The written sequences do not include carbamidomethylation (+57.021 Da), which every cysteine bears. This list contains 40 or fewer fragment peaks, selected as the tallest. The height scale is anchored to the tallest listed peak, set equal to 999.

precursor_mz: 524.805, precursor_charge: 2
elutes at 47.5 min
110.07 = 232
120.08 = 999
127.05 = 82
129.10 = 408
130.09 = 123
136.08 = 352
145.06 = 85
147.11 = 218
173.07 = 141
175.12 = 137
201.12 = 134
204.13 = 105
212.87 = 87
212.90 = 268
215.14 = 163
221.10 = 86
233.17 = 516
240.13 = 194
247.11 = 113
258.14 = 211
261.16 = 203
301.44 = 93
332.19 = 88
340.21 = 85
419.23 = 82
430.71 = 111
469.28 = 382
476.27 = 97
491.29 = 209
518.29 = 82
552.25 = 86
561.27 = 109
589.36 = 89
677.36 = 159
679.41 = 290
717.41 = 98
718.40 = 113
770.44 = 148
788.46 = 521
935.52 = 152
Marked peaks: immonium F (120.08), y7 (788.46), a2 (233.17), y1-H2O (129.10), y1 (147.11), b2 (261.16), y8 (935.52), y7-H2O (770.44), internal-TV (201.12), y1-NH3 (130.09), y6 (717.41), y4 (476.27), y5 (589.36), b3 (332.19)
Potential peptides:
- LFAQLETVK - 0.99
Modified residues: none | Elemental formula: C49H81N11O14 | Calculated monoisotopic mass: 1047.5964 Da | Bond coverage: 6 of 8 | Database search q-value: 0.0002 | Protein match: Charged multivesicular body protein 7 (chmp7, Q6PBQ2) | Order taken from the database: E6-V8

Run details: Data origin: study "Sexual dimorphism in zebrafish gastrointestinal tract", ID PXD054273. This one is from Danio rerio. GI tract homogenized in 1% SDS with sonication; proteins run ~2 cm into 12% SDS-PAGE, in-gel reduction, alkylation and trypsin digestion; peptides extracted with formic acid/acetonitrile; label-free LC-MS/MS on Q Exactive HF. Recorded for this sample: material: gastrointestinal tract. Proteins were proteolysed with trypsin. Acquisition details: instrument Q Exactive HF, fragmentation HCD.